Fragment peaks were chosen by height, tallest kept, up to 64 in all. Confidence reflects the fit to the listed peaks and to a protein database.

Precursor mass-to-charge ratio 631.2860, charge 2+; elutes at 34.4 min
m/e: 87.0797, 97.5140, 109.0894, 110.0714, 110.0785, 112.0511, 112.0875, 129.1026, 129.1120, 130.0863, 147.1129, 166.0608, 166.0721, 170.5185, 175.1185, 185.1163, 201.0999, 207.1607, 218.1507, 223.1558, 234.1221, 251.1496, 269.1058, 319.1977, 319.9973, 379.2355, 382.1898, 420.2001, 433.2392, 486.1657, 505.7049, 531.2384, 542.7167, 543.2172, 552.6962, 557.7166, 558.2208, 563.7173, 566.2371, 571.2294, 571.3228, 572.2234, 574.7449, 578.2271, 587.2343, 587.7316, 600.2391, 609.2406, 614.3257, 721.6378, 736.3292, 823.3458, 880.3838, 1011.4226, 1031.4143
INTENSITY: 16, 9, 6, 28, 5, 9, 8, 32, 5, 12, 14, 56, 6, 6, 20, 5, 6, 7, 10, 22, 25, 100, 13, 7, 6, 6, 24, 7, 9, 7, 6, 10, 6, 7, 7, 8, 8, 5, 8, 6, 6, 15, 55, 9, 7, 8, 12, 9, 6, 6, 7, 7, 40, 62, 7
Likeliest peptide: IHMGSCAENTAK (0.99)
PTMs: none
Chemical formula: C50H84N16O18S2
Theoretical neutral mass: 1260.5591 Da
Precursor mass error: -1.3 ppm
Backbone bonds with an ion: 8 of 11
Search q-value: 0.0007
Protein match: Acetyl-CoA acetyltransferase, mitochondrial (ACAT1, P24752)
Location: 191-202
Protein's organism: Homo sapiens
Residues the ladder does not order: G4-S5, C6-E8
Marked peaks:
* 110.0714 = imm. H
* 129.1026 = y1-H2O
* 130.0863 = y1-NH3
* 147.1129 = y1
* 218.1507 = y2
* 223.1558 = a2
* 251.1496 = b2
* 269.1058 = internal-HM
* 319.1977 = y3
* 382.1898 = b3
* 433.2392 = y4
* 566.2371 = y11-NH3++
* 574.7449 = y11++
* 736.3292 = y7
* 880.3838 = y9
* 1011.4226 = y10

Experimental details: Organisms in this study: Homo sapiens and Mus musculus. The protease here was trypsin. MS/MS acquired on Q Exactive.